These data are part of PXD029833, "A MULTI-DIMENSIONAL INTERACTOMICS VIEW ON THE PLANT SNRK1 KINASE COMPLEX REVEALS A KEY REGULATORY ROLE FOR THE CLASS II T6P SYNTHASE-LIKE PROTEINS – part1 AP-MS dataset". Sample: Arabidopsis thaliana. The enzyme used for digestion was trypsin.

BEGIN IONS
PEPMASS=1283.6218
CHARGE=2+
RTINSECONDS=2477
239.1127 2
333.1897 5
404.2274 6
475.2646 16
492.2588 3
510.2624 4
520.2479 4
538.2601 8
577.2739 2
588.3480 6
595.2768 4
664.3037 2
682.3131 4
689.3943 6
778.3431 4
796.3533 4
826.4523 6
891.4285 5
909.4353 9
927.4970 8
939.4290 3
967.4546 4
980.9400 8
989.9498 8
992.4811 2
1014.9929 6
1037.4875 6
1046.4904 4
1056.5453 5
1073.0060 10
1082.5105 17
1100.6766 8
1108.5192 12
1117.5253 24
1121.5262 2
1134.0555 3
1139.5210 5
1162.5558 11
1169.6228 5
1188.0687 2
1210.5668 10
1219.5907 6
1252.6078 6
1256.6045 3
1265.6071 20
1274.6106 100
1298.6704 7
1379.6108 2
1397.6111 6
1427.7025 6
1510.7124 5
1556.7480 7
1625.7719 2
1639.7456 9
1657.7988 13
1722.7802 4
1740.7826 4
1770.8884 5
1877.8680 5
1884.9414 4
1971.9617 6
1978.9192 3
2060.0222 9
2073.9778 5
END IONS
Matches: {"ELGTHGSNLTEEELETHTIAAWK": "99%"}
Modified residues: none
Calculated mass: 2565.2347 Da
Explained intensity: 83%
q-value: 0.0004
Order not fixed by the main ion series: E1-L2, T4-H5
Peak assignments:
239.11	int TH
333.19	y2
404.23	y3
475.26	y4
510.26	a5
520.25	b5-H2O
538.26	b5
577.27	b6-H2O
588.35	y5
595.28	b6
664.30	b7-H2O
682.31	b7
689.39	y6
778.34	b8-H2O
796.35	b8
826.45	y7
891.43	b9-H2O
909.44	b9
927.50	y8
939.43	b17^2
980.94	b18-H2O^2
989.95	b18^2
992.48	b10-H2O
1014.99	y18^2
1037.49	b19-H2O^2
1046.49	b19^2
1056.55	y9
1073.01	b20-H2O^2
1108.52	b21-H2O^2
1117.53	b21^2
1121.53	b11-H2O
1134.06	y20^2
1139.52	b11
1162.56	y21^2
1169.62	y10
1210.57	b22^2
1274.61	precursor-H2O^2
1298.67	y11
1379.61	b13-H2O
1397.61	b13
1427.70	y12
1510.71	b14
1556.75	y13
1639.75	b15
1657.80	y14
1722.78	b16-H2O
1740.78	b16
1770.89	y15
1877.87	b17
1884.94	y16
1971.96	y17
2073.98	b19-H2O